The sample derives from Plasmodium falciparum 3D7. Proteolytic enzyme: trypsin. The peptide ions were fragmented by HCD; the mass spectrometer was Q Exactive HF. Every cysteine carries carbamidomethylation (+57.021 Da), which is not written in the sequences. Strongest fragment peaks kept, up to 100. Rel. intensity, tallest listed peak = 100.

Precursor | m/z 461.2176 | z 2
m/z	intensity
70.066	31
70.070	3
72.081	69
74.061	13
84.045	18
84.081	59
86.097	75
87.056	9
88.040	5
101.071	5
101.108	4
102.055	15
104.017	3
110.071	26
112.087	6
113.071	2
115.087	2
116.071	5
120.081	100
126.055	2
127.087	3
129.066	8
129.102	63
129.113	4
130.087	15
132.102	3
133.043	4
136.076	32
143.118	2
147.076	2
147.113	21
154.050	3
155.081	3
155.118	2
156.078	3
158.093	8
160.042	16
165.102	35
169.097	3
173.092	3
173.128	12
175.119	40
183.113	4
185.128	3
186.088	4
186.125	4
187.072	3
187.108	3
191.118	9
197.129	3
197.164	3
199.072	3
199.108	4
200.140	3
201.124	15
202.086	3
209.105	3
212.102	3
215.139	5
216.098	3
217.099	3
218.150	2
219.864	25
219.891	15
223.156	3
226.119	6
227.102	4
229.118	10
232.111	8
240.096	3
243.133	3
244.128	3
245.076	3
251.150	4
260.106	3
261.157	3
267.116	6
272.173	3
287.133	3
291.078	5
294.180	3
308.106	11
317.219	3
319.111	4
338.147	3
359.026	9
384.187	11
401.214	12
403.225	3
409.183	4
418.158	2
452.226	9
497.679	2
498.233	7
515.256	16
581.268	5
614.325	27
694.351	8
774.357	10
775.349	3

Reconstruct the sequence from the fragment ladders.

Precursor: m/z 461.2176; charge: 2+; neutral mass: 920.421 Da.

y series from the C-terminal end, starting value H2O + H+ (19.018):
y1 175.119: +156.101 = R
y3 401.214: +226.095 = a gap (could be E + P, in either order)
y4 515.256: +114.042 = N
y5 614.325: +99.069 = V
y6 774.357: +160.032 = C(+57.02)
Going from the last y ion to the whole peptide (MH+): 147.07 = F

So far the sequence reads FCVN(226.095 Da)R, with masses in place of the unread parts.

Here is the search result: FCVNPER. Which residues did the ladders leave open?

226.095 = PE (calculated 226.095)
The whole peptide comes to 920.417 Da, against 920.421 measured.

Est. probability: 99%
Annotation: 70.066 is immonium P, 72.081 is immonium V, 84.045 is immonium E-H2O, 87.056 is immonium N, 102.055 is immonium E, 112.087 is immonium R-NH3, 120.081 is immonium F, 129.113 is immonium R, 133.043 is immonium C(cam), 158.093 is y1-NH3+, 175.119 is y1+, 287.133 is y2-NH3+, 308.106 is b2+, 384.187 is y3-NH3+, 401.214 is y3+, 498.233 is y4-NH3+, 515.256 is y4+, 614.325 is y5+, 774.357 is y6+